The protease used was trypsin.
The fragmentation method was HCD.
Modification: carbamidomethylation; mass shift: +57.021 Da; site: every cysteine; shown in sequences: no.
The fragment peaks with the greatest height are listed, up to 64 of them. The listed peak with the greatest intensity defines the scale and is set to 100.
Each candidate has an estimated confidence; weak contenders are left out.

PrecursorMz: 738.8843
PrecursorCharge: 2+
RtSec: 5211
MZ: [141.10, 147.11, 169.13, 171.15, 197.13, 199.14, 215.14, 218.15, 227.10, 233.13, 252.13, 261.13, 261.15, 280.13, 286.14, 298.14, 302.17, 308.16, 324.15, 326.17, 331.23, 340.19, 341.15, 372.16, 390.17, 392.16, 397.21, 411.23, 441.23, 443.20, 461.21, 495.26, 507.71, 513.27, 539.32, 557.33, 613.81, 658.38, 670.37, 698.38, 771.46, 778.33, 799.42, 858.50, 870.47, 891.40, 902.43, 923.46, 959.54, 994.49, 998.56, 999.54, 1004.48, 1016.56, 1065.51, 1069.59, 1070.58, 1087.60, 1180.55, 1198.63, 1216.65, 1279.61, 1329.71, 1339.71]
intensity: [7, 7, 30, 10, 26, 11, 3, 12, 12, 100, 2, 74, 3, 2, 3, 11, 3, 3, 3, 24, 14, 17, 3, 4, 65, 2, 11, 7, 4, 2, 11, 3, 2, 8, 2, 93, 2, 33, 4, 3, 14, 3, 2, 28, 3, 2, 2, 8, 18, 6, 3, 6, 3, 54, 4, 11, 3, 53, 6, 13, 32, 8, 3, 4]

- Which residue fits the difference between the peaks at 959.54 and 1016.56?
  The gap comes to 57.02. The residue that fits is glycine (G), residue mass 57.02.

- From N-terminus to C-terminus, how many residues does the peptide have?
  The peptide is 14 residues long.

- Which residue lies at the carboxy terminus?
  Lysine (K).

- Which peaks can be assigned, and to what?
  147.11,y1
218.15,y2
331.23,y3
557.33,y5
658.38,y6
771.46,y7
858.50,y8
959.54,y9
1016.56,y10
1087.60,y11
1216.65,y12
261.13,b2
390.17,b3
461.21,b4
539.32,y5-H2O
998.56,y10-H2O
999.54,y10-NH3
1069.59,y11-H2O
1070.58,y11-NH3
1198.63,y12-H2O
197.13,b2-CH4SO
326.17,b3-CH4SO
372.16,b3-H2O
397.21,b4-CH4SO
902.43,b9-H2O
233.13,a2
215.14,int. IT
227.10,int. PE
302.17,int. TSI
340.19,int. PEL
441.23,int. ITPE

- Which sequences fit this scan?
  {"M[Oxidation]LEAGTSITPELAK": "99%"}

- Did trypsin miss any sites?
  None.

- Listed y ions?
  y1, y2, y3, y5, y6, y7, y8, y9, y10, y11 and y12.